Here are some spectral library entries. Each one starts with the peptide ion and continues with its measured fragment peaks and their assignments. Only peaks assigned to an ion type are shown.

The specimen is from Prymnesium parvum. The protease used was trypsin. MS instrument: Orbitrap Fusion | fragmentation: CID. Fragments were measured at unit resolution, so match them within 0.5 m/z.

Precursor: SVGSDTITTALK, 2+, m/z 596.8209
1006.6 100 [y(10)],
1007.6 52 [y(10) isotope],
587.9 30 [p-H2O 2+],
187.2 17 [b(2)],
533.3 14 [y(5)],
646.4 13 [y(6)],
747.5 10 [y(7)],
862.5 10 [y(8)],
331.1 9 [b(4) or y(3)],
432.3 9 [y(4)],
949.6 7 [y(9)],
547.3 6 [b(6)],
446.2 5 [b(5)],
503.7 5 [y(10) 2+],
988.5 4 [y(10)-H2O],
863.7 3 [y(8) isotope],
260.2 3 [y(2)],
475.3 3 [y(9) 2+],
647.4 3 [y(6) isotope],
244.2 3 [b(3)],
950.6 3 [y(9) isotope]
Confidence: 99%

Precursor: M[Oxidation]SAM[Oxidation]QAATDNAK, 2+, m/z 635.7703
619.4 100 [y(6)],
548.2 64 [y(5)],
447.2 38 [y(4)],
453.1 36 [b(4)],
332.3 33 [y(3)],
690.4 31 [y(7)],
818.4 22 [y(8)],
235.0 21 [b(2)],
965.4 15 [y(9)],
723.2 15 [b(7)],
564.3 15 [b(5)-NH3],
306.1 13 [b(3)]
Confidence: 99%

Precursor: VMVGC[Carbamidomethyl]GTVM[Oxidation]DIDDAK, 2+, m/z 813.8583
698.8 100 [y(13) 2+],
1297.5 97 [y(12)],
1080.5 96 [y(10)],
804.9 80 [p-H2O 2+],
823.3 64 [y(7)],
448.2 45 [y(4)],
922.4 41 [y(8)],
1081.5 41 [y(10) isotope],
649.2 39 [y(12) 2+],
1240.6 34 [y(11)],
1179.5 33 [b(11)],
1409.5 29 [b(13)],
676.3 25 [y(6)],
786.4 25 [b(8)-H2O],
1480.6 24 [b(14)],
561.3 22 [y(5)],
1066.5 21 [b(10)],
1396.5 21 [y(13)],
687.2 18 [b(7)-H2O]
Confidence: 99%

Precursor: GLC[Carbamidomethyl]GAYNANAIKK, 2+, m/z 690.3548
605.3 100 [y(11) 2+],
1049.6 78 [y(10)],
681.2 73 [p-H2O 2+],
921.4 59 [b(9) or y(8)],
758.4 41 [y(7)],
573.3 30 [y(5)],
1233.6 24 [b(12)],
525.5 23 [y(10) 2+],
459.2 22 [b(5)],
644.5 19 [y(6)],
275.2 19 [y(2)],
431.1 18 [a(5)],
807.5 16 [b(8)],
303.2 16 [a(3)],
331.2 16 [b(3)],
975.4 15 [b(10)-NH3],
257.2 13 [y(2)-H2O],
1088.6 13 [b(11)-NH3],
388.1 12 [b(4)],
808.4 10 [b(8) isotope],
992.6 10 [y(9)]
Confidence: 99%

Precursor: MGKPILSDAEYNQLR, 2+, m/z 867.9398
1419.7 100 [a(13)],
859.8 21 [p-NH3 2+],
1095.5 18 [y(9)],
1418.8 13 [y(12)],
640.4 12 [b(6)],
710.4 9 [b(7)-NH3 or y(12) 2+],
893.4 9 [y(7)],
530.3 9 [y(4)],
1208.7 9 [y(10)],
774.4 8 [y(13) 2+],
317.3 8 [b(3)],
842.2 6 [b(8)],
527.3 6 [b(5)],
822.3 4 [y(6)],
1008.5 4 [y(8)]
Confidence: 99%